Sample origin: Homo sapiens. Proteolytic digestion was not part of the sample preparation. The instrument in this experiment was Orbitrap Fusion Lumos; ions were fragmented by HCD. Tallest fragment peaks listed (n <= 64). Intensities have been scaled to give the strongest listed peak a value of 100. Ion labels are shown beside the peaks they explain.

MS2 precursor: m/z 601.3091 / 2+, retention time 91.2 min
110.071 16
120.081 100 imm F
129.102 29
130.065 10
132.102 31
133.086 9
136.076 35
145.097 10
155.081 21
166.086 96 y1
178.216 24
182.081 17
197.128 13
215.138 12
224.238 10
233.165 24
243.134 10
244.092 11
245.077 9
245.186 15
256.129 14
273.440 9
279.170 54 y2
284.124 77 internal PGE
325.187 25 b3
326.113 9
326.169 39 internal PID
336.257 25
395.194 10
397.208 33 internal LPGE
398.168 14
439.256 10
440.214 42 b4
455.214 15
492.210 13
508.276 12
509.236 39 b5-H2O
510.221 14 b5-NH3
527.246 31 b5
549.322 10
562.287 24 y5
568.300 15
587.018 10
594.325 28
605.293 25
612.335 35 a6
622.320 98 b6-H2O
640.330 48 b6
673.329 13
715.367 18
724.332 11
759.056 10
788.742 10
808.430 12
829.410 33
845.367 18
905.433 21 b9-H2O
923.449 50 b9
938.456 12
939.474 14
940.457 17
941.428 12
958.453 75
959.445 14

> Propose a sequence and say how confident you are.
NPIDSLPGELF
Confidence in the match: near certain
Not ruled out: none close

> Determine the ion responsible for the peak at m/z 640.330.
For m/z 640.330, the assignment is b6: the first 6 residues (NPIDSL), charge 1+.

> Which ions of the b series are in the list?
b3, b4, b5, b6 and b9.

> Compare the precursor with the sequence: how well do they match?
The calculated m/z comes out at 601.3086, for an error of +0.8 ppm.